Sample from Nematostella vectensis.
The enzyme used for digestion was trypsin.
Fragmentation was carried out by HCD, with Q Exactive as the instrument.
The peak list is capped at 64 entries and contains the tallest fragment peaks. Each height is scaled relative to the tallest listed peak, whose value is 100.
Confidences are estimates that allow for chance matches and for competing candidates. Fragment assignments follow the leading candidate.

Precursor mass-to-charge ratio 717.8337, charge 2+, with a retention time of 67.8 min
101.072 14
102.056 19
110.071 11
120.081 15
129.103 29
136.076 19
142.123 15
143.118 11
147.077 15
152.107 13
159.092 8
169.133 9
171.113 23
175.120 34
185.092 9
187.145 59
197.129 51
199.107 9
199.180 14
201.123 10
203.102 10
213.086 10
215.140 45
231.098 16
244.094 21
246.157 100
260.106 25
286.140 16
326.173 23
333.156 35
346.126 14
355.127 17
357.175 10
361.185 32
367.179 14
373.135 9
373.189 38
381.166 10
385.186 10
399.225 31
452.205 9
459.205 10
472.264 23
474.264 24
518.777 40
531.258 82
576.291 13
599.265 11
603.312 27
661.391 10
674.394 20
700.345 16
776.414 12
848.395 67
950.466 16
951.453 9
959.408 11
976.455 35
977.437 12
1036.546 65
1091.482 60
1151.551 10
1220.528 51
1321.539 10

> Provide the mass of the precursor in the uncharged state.
1433.653 Da; that is (m/z − 1.00728) times 2.

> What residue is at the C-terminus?
Residue: arginine (R).

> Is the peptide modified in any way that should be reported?
None.

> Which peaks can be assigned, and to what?
y1 +R	175.120
y2 +A	246.157
y3 +D	361.185
y4 +L	474.264
y5 +E	603.312
y7 +MN	848.395
y8 +Q	976.455
y9 +D	1091.482
y10 +E	1220.528
b2 +LT	215.140
b2-H2O	197.129
b3-H2O	326.173
a2	187.145
internal TE-CO	203.102
internal TE-H2O	213.086
internal TE	231.098
internal DQ	244.094
internal QM	260.106
internal TED	346.126
internal EDQ-H2O	355.127
internal NEL	357.175
internal EDQ	373.135
immonium Q	101.072
immonium E	102.056

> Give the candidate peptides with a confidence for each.
LTEDQMNELDAR - high, 99%

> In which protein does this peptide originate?
Peptidase M12A domain-containing protein (NEMVEDRAFT_v1g221476, A7T2P0), residues 37 to 48.